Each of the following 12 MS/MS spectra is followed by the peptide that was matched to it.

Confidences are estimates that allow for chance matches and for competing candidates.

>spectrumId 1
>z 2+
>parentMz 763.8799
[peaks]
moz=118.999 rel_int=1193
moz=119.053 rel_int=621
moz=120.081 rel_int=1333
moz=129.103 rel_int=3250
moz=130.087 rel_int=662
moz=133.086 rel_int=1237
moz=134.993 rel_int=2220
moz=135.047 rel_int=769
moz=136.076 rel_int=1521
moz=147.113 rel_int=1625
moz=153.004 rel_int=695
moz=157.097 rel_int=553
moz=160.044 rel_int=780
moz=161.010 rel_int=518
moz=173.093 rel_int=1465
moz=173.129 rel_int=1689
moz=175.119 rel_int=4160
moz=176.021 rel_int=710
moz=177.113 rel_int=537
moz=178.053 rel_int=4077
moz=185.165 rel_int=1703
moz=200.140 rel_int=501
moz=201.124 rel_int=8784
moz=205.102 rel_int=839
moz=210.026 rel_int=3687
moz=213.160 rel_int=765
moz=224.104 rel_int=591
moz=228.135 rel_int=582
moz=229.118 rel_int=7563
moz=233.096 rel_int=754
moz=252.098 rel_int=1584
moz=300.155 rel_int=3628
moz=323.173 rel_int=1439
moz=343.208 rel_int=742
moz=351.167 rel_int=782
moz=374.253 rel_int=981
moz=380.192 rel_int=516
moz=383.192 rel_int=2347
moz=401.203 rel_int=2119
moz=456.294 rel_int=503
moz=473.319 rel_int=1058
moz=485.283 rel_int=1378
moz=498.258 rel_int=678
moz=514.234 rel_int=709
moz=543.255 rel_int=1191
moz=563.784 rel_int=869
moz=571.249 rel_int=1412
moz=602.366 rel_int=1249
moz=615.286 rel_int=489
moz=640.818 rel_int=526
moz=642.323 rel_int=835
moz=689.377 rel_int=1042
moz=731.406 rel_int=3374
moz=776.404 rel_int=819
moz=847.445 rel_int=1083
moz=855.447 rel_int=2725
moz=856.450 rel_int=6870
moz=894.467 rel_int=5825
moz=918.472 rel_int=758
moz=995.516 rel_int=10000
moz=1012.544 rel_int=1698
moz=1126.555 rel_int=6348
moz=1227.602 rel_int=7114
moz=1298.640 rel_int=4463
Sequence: DLATMTYEEVAKR (confident)
Interpreted peaks: 136.076 (Y immonium) | 173.093 (int(AT)) | 175.119 (y1) | 200.140 (int(AK)) | 201.124 (a2) | 205.102 (int(TM-CO)) | 229.118 (b2) | 233.096 (int(TM)) | 300.155 (b3) | 374.253 (y3) | 383.192 (b4-H2O) | 401.203 (b4) | 456.294 (y4-NH3) | 473.319 (y4) | 498.258 (y8++) | 514.234 (b5-H2O) | 563.784 (y9++) | 602.366 (y5) | 615.286 (b6-H2O) | 640.818 (y11-H2O++) | 731.406 (y6) | 894.467 (y7) | 995.516 (y8) | 1126.555 (y9) | 1227.602 (y10) | 1298.640 (y11)

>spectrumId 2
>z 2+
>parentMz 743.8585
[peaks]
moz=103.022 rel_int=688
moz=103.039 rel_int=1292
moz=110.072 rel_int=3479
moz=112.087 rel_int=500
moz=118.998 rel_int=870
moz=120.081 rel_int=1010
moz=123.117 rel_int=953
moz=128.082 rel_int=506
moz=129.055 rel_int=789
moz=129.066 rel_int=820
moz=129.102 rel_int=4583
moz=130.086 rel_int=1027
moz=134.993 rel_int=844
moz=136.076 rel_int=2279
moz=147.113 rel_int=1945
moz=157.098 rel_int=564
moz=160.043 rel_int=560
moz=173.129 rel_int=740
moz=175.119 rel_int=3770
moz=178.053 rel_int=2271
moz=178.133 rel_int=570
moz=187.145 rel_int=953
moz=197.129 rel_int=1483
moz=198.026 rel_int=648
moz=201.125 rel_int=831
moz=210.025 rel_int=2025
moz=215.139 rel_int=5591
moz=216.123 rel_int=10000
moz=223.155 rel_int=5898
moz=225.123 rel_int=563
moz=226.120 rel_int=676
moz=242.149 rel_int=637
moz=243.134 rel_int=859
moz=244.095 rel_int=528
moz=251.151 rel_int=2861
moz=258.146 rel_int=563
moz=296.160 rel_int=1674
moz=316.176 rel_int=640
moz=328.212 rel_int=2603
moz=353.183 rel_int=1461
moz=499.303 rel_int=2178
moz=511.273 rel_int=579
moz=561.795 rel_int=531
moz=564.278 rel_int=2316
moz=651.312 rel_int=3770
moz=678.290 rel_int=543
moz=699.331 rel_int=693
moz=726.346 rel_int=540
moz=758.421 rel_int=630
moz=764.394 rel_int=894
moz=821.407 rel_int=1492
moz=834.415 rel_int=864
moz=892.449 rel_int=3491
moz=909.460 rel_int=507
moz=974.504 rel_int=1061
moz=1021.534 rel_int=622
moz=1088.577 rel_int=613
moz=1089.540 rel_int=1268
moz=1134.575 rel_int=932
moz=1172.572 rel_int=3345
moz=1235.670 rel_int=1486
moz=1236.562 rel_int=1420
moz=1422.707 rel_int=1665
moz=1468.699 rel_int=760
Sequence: HIM[Oxidation]DNDPVLFNR (probable)
Interpreted peaks: 110.072 (H immonium) | 112.087 (R-NH3 immonium) | 120.081 (F immonium) | 175.119 (y1) | 223.155 (a2) | 251.151 (b2) | 678.290 (b6-CH4SO) | 974.504 (y8) | 1089.540 (y9) | 1172.572 (y10-CH4SO) | 1236.562 (y10)

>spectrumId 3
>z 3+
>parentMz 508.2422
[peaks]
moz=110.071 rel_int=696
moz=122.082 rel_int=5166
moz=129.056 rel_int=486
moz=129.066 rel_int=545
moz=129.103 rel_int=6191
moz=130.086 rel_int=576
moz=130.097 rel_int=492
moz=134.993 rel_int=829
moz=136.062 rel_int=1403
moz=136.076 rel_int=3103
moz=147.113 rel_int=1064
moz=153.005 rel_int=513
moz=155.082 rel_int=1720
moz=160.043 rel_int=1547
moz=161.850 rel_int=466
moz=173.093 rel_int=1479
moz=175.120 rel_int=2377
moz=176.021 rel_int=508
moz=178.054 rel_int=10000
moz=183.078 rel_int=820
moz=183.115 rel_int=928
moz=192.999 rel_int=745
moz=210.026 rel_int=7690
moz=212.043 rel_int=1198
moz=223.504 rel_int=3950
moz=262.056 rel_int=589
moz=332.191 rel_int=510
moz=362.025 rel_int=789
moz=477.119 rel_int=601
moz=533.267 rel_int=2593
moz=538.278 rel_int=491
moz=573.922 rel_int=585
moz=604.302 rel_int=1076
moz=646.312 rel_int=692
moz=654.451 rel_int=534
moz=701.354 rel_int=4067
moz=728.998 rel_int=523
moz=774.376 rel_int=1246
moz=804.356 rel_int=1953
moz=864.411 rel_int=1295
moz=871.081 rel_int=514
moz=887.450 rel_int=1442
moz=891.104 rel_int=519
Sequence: EANTDKYPANSNAK (probable)
Interpreted peaks: 129.103 (y1-H2O) | 130.086 (y1-NH3) | 136.076 (Y immonium) | 147.113 (y1) | 173.093 (a2) | 183.078 (b2-H2O) | 332.191 (y3) | 533.267 (y5) | 604.302 (y6) | 701.354 (y7) | 804.356 (b7-H2O) | 864.411 (y8)

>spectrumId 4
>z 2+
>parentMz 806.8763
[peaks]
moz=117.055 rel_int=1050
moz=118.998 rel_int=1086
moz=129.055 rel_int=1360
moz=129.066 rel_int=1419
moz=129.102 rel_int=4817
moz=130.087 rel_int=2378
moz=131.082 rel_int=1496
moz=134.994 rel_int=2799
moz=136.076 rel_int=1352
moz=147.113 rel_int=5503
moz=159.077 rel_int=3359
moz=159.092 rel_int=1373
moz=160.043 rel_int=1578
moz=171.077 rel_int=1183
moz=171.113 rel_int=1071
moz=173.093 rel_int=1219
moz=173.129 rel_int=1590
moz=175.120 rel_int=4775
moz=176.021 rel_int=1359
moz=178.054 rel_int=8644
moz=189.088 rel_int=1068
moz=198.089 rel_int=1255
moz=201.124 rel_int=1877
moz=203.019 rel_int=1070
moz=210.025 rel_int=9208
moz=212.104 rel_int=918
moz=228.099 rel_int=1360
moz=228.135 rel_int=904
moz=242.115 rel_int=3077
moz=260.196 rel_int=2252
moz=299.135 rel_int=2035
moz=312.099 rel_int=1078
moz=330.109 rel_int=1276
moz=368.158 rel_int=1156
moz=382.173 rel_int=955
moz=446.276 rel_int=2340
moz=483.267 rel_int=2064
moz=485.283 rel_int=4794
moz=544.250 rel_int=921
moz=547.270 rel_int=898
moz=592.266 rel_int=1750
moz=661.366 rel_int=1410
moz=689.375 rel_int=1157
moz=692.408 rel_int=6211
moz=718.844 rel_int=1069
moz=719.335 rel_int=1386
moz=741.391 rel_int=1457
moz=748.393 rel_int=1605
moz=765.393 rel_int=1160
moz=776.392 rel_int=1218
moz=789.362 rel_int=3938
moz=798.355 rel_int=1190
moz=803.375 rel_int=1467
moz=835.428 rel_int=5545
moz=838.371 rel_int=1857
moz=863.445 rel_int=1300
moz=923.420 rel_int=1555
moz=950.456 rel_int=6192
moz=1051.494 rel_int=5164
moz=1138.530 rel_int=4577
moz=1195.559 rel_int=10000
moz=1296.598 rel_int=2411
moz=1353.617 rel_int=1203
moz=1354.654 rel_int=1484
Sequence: TSTNATSSSC[Carbamidomethyl]ATPSLK (probable)
Interpreted peaks: 129.102 (y1-H2O) | 130.087 (y1-NH3) | 147.113 (y1) | 171.077 (b2-H2O) | 189.088 (b2) | 260.196 (y2) | 776.392 (y7) | 798.355 (p-NH3++) | 863.445 (y8) | 950.456 (y9) | 1138.530 (y11)

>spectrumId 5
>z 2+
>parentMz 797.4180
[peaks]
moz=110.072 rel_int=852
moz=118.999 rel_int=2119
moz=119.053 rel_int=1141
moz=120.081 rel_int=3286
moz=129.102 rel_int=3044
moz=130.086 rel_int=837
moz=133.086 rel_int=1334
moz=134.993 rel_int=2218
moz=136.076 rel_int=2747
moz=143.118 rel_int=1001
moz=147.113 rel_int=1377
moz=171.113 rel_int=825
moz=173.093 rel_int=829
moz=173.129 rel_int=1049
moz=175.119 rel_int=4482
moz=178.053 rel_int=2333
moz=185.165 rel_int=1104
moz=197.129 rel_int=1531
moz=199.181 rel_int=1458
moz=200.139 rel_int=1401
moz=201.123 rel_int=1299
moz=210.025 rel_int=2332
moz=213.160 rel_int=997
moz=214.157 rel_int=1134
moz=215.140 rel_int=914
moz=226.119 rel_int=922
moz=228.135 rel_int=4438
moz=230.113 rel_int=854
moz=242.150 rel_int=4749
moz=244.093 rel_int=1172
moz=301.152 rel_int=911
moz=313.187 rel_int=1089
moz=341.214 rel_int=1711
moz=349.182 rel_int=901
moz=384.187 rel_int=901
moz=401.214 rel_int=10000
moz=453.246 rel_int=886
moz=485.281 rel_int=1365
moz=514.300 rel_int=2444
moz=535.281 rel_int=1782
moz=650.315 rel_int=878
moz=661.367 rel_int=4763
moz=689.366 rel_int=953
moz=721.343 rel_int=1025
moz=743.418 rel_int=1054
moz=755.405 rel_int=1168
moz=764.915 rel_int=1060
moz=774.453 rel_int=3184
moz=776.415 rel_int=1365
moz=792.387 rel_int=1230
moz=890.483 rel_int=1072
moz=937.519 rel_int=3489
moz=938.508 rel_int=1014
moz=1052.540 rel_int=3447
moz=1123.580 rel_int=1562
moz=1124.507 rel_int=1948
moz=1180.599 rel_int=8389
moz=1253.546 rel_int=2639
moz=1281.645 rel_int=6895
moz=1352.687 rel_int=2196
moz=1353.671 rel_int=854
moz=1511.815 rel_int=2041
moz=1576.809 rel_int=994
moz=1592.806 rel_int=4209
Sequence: GALTAAGFIWQRM[Oxidation]R (probable)
Interpreted peaks: 120.081 (F immonium) | 175.119 (y1) | 214.157 (a3) | 242.150 (b3) | 301.152 (int(TAAG)) | 485.281 (b6) | 661.367 (a8) | 689.366 (b8) | 792.387 (y5) | 1052.540 (y7) | 1180.599 (y9) | 1352.687 (y11)

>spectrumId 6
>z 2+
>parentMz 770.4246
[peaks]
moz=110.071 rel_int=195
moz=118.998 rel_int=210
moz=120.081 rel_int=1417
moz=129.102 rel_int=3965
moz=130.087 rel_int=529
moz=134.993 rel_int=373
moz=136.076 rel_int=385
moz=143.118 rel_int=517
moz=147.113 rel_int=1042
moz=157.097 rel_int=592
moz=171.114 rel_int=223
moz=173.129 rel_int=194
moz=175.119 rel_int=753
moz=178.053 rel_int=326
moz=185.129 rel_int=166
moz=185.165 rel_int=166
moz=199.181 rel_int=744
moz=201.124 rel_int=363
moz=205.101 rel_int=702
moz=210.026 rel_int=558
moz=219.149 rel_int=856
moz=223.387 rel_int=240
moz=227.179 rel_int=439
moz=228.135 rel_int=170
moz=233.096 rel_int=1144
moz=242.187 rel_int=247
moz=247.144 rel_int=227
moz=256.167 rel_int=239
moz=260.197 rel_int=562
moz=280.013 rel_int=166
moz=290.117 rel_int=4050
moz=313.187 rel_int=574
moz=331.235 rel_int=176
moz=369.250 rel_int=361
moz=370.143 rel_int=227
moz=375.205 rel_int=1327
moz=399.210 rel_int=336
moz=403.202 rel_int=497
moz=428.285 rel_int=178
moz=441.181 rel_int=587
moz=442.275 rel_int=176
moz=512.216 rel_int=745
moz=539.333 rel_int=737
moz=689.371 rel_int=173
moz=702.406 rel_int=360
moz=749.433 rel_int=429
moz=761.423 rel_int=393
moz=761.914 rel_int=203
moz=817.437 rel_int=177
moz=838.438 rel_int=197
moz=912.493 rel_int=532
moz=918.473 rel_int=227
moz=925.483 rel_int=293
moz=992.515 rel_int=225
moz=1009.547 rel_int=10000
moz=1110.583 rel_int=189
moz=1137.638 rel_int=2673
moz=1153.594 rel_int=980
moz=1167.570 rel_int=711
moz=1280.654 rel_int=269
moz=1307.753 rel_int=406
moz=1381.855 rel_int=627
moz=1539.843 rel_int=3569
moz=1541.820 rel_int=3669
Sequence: TMGIKPYTINVFR (confident)
Interpreted peaks: 120.081 (F immonium) | 136.076 (Y immonium) | 143.118 (int(GI-CO)) | 171.114 (int(GI)) | 175.119 (y1) | 205.101 (a2) | 219.149 (int(VF-CO)) | 228.135 (int(IN)) | 233.096 (b2) | 242.187 (int(IK)) | 247.144 (int(VF)) | 290.117 (b3) | 375.205 (a4) | 403.202 (b4) | 749.433 (y6) | 761.423 (p-H2O++) | 761.914 (p-NH3++) | 912.493 (y7) | 992.515 (y8-NH3) | 1009.547 (y8) | 1137.638 (y9) | 1307.753 (y11) | 1539.843 (p)

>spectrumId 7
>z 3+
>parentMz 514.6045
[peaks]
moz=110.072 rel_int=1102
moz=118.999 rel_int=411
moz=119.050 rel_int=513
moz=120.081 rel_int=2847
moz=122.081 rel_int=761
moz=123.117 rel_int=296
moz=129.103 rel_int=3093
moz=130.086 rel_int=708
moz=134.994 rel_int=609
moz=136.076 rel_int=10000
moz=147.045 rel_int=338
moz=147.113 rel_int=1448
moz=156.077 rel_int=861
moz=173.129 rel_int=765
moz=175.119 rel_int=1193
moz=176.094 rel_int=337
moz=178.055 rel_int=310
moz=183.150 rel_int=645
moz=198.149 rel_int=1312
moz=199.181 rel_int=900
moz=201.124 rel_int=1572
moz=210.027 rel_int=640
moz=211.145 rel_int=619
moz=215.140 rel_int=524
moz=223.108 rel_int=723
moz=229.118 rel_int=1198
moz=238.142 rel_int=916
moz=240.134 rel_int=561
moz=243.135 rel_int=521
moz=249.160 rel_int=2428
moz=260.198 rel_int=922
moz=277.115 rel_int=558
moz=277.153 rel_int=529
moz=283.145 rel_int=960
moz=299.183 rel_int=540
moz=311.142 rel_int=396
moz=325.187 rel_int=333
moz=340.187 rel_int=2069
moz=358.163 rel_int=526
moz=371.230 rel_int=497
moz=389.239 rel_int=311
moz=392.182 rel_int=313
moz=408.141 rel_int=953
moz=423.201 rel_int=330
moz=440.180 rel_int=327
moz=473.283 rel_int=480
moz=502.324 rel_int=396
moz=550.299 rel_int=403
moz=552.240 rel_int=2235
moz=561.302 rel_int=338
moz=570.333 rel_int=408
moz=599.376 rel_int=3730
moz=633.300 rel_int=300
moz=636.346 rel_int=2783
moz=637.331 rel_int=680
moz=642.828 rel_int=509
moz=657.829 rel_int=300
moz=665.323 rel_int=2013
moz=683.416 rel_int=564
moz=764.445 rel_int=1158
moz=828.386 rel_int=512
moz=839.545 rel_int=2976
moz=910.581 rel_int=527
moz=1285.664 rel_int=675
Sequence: GSLYEDIKYAINR (probable)
Interpreted peaks: 136.076 (Y immonium) | 175.119 (y1) | 240.134 (b3-H2O) | 358.163 (int(EDI)) | 408.141 (int(YED)) | 473.283 (y4) | 561.302 (y9++) | 636.346 (y5) | 642.828 (y10++) | 764.445 (y6)
Another precursor seems to contribute: DGLHEIYNPLEIK, charge 3, m/z 514.27; its peaks: 147.113 (y1) | 260.198 (y2) | 389.239 (y3) | 423.201 (b4) | 502.324 (y4) | 552.240 (b5) | 599.376 (y5) | 665.323 (b6) | 828.386 (b7)

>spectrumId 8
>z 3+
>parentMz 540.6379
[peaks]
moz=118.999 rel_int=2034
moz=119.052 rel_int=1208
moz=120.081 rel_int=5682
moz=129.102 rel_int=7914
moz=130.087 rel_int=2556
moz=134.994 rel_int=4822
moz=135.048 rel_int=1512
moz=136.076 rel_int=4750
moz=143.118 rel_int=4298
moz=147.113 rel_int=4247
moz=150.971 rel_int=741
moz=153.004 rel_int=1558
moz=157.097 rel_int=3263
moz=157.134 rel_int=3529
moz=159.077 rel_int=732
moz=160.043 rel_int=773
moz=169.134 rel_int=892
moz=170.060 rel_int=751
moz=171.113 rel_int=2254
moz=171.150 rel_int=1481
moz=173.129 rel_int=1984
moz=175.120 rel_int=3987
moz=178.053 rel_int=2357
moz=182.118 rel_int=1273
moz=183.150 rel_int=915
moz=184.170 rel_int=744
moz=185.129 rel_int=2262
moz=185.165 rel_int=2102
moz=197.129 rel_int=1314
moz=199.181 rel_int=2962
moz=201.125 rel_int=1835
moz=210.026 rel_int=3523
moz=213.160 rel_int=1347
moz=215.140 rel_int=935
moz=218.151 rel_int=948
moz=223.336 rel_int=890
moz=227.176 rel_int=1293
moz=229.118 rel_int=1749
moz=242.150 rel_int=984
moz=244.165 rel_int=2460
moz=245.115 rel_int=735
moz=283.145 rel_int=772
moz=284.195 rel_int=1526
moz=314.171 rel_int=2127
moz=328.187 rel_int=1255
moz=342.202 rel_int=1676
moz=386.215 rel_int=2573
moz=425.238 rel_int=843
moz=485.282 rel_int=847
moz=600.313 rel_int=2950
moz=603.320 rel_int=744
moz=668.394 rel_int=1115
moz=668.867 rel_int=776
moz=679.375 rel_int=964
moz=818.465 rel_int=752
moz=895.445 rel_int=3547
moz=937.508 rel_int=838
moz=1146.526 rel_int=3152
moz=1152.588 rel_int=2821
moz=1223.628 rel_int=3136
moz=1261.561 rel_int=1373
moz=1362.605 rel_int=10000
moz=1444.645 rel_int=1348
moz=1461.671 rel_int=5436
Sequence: GLILAGSADFKTDLAK (probable)
Interpreted peaks: 120.081 (F immonium) | 129.102 (y1-H2O) | 130.087 (y1-NH3) | 143.118 (a2) | 147.113 (y1) | 171.113 (b2) | 201.125 (y2-NH3) | 218.151 (y2) | 242.150 (int(LAG)) | 284.195 (b3) | 603.320 (y12-H2O++) | 668.867 (y13++) | 937.508 (y8) | 1152.588 (y11) | 1223.628 (y12)

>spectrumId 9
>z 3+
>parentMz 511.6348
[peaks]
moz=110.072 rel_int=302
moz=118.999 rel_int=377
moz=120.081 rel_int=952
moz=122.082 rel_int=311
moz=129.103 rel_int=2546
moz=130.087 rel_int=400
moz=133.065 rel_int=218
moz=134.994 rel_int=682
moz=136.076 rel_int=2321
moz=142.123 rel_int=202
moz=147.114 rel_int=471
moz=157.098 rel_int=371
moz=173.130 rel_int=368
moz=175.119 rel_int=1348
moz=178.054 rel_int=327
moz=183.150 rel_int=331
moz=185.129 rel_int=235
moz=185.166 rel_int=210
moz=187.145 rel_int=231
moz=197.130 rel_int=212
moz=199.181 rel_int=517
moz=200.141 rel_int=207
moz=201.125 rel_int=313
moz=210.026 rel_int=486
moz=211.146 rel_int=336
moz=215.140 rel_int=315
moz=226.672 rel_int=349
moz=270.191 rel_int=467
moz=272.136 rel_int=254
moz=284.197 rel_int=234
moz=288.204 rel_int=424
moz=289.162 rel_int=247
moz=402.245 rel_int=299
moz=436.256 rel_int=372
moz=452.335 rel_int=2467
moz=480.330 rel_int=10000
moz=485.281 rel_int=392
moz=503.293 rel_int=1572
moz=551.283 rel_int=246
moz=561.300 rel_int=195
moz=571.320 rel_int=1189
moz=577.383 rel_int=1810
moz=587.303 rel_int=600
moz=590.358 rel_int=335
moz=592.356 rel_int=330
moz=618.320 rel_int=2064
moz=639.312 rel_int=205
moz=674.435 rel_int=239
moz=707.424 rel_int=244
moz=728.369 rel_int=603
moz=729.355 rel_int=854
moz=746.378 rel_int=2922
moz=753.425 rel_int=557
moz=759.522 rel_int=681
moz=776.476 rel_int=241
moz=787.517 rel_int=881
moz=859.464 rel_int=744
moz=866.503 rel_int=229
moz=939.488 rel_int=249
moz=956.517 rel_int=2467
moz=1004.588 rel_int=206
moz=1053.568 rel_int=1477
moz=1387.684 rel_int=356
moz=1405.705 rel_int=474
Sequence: RLPIPPLQDTLNR (confident)
Interpreted peaks: 175.119 (y1) | 183.150 (int(LP-CO)) | 187.145 (int(TL-CO)) | 197.130 (int(TL-H2O)) | 211.146 (int(LP)) | 215.140 (int(TL)) | 270.191 (b2) | 272.136 (y2-NH3) | 289.162 (y2) | 402.245 (y3) | 436.256 (int(PPLQ)) | 452.335 (a4) | 480.330 (b4) | 485.281 (y4-H2O) | 503.293 (y4) | 551.283 (int(PPLQD)) | 577.383 (b5) | 618.320 (y5) | 674.435 (b6) | 728.369 (y6-H2O) | 729.355 (y6-NH3) | 746.378 (y6) | 759.522 (a7) | 787.517 (b7) | 859.464 (y7) | 939.488 (y8-NH3) | 956.517 (y8) | 1053.568 (y9)

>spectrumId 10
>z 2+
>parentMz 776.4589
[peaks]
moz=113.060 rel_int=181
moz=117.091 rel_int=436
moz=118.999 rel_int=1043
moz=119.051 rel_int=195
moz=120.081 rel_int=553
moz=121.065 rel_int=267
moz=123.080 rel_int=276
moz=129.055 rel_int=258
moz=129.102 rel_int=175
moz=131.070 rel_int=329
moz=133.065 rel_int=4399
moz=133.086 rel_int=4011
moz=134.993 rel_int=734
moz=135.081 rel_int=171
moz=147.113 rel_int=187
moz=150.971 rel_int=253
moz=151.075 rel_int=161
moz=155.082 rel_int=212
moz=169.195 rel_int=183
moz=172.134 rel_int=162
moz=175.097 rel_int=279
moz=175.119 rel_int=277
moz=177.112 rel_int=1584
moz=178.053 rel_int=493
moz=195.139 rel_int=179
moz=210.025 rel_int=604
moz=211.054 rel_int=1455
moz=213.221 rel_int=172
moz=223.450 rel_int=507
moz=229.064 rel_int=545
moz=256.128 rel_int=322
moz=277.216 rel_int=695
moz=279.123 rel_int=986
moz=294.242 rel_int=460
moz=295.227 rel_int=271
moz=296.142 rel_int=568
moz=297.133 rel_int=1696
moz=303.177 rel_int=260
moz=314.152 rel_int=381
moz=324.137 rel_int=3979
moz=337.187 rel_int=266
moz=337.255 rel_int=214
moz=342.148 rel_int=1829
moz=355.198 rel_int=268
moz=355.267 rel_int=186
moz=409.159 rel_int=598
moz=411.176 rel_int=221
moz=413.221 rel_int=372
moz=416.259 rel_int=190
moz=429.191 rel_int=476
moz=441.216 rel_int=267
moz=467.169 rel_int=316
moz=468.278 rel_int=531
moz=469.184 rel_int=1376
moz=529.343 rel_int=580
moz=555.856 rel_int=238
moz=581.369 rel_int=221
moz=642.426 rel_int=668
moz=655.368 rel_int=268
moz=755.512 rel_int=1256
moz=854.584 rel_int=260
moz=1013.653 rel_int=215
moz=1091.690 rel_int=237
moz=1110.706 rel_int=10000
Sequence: QRQQQQLLLLQR (probable)
Interpreted peaks: 175.119 (y1) | 303.177 (y2) | 413.221 (b3) | 416.259 (y3) | 529.343 (y4) | 642.426 (y5) | 755.512 (y6)

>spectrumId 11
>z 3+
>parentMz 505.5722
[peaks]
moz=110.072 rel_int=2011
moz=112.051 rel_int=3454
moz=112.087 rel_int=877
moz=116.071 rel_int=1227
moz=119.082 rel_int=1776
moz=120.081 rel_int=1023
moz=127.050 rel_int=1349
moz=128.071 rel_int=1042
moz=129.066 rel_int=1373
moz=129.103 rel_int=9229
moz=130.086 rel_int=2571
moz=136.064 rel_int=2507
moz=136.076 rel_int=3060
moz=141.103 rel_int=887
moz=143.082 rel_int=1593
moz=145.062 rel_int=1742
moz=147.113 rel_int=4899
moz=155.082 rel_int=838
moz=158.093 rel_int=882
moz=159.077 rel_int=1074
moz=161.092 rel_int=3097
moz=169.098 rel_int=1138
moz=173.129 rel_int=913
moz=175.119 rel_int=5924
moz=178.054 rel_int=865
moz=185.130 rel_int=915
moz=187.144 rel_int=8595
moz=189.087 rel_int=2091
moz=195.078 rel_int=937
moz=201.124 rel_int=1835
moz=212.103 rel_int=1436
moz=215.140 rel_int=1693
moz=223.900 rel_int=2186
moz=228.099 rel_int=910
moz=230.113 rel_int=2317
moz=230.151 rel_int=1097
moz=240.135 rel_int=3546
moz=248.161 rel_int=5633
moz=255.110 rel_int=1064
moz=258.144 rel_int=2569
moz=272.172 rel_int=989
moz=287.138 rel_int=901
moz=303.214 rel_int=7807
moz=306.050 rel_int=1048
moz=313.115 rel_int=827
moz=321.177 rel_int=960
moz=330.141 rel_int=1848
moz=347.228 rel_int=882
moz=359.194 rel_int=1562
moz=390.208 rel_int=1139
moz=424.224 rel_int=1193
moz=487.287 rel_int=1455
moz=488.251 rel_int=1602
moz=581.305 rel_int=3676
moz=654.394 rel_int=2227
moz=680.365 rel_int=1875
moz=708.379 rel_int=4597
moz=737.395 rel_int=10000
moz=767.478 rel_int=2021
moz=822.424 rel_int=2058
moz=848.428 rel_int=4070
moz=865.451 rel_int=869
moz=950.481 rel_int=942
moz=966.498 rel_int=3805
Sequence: TSGSMTQNPHEVAR (probable)
Interpreted peaks: 110.072 (H immonium) | 112.087 (R-NH3 immonium) | 158.093 (y1-NH3) | 161.092 (a2) | 175.119 (y1) | 189.087 (b2) | 228.099 (b3-H2O) | 708.379 (y6) | 822.424 (y7) | 950.481 (y8)

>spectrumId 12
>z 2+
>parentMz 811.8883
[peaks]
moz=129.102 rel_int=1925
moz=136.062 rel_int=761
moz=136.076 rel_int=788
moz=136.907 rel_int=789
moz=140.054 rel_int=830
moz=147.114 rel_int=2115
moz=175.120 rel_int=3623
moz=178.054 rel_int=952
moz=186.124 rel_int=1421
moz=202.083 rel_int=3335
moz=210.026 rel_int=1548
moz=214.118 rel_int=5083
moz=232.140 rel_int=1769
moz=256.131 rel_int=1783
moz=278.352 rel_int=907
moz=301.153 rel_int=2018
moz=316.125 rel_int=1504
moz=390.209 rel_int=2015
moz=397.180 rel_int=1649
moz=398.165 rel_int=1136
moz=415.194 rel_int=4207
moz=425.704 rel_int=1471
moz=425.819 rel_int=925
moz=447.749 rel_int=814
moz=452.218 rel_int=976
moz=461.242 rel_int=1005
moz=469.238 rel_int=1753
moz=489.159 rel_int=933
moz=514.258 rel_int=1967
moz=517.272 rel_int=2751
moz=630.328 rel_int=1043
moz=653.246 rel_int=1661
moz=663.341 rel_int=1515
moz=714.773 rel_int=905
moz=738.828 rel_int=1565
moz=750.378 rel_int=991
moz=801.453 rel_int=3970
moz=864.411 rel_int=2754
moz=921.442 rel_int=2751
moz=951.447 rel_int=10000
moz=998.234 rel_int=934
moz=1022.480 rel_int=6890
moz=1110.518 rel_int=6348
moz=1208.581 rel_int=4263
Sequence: VNSNVSASNSTTAGTGR (confident)
Interpreted peaks: 175.120 (y1) | 186.124 (a2) | 202.083 (int(NS)) | 214.118 (b2) | 232.140 (y2) | 301.153 (b3) | 316.125 (int(NSN)) | 390.209 (y4) | 397.180 (b4-H2O) | 398.165 (b4-NH3) | 415.194 (b4) | 461.242 (y5) | 514.258 (b5) | 663.341 (y7) | 750.378 (y8) | 864.411 (y9) | 951.447 (y10) | 1022.480 (y11) | 1208.581 (y13)

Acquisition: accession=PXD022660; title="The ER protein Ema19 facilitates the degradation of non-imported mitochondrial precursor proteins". The study covers Chlamydomonas reinhardtii and Saccharomyces cerevisiae. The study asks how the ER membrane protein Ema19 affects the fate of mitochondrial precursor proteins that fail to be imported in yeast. Yeast grown in full glucose medium, glass-bead lysis, GFP-Trap pull-down, on-bead trypsin digest, C18 stage tips; 30 cm C18 column, 90 min gradient, Q Exactive HF, data-dependent top15 HCD. The proteins were cleaved with trypsin. Measured on Q Exactive HF. Fragment m/z values are singly charged equivalents where a charge could be assigned, and as recorded otherwise.